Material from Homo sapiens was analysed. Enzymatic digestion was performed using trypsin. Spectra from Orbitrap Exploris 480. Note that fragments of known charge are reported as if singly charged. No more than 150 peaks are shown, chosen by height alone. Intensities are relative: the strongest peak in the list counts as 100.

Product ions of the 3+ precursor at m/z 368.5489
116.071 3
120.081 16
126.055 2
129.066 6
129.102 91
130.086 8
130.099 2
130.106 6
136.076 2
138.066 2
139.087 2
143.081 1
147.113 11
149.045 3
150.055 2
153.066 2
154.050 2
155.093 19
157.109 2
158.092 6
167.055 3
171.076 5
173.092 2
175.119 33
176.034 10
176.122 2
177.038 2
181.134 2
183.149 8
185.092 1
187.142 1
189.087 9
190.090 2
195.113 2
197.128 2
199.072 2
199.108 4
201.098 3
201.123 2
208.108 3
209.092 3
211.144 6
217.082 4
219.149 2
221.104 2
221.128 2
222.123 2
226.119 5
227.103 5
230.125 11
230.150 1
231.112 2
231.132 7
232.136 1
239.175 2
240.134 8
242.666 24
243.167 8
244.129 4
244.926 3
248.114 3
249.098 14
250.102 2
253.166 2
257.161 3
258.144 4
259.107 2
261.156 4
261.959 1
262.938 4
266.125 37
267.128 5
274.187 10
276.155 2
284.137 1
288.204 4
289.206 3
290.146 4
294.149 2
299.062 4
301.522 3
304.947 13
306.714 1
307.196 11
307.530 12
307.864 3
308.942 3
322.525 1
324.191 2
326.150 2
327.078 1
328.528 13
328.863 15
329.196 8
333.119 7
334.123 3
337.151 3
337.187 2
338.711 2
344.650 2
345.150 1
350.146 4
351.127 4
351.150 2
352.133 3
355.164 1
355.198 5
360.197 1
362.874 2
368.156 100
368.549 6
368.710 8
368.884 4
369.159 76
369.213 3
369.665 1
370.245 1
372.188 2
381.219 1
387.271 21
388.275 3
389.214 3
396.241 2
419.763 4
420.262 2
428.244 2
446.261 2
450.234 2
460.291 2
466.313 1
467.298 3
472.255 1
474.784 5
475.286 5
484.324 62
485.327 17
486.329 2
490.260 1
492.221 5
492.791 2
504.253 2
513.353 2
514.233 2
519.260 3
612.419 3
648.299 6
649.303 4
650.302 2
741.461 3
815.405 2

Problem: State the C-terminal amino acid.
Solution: Arginine, i.e. R.

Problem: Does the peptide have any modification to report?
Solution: Nope.

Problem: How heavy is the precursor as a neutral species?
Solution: From (m/z − 1.00728) × 3 we get 1102.625 Da.

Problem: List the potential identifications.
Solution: {"HQPEKPLVR": "near certain"}

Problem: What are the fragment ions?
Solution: y1-H2O at 157.109; y1-NH3 at 158.092; y1 at 175.119; y1 13C at 176.122; y4 2+ at 242.666; y4 2+ 13C at 243.167; b2-H2O at 248.114; b2-NH3 at 249.098; b2-NH3 13C at 250.102; y2-NH3 at 257.161; b2 at 266.125; b2 13C at 267.128; y2 at 274.187; y5 2+ at 306.714; int. QPE-H2O at 337.151; int. PEK-H2O at 337.187; int. QPE at 355.164; int. PEK at 355.198; precursor-NH3 3+ at 362.874; precursor 3+ at 368.549; precursor 3+ 13C at 368.884; y3-NH3 at 370.245; y3 at 387.271; y3 13C at 388.275; y7 2+ at 419.763; y7 2+ 13C at 420.262; y4-H2O at 466.313; y4-NH3 at 467.298; y8-H2O 2+ at 474.784; y8-H2O 2+ 13C at 475.286; y4 at 484.324; y4 13C at 485.327; y4 13C2 at 486.329; b4 at 492.221; y5 at 612.419; y6 at 741.461

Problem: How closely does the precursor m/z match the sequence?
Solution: The error is +0.1 ppm, given a calculated m/z of 368.5489.

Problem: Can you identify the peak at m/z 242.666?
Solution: The ion observed at m/z 242.666 is y4 2+. It represents the last 4 residues (PLVR), charge 2+.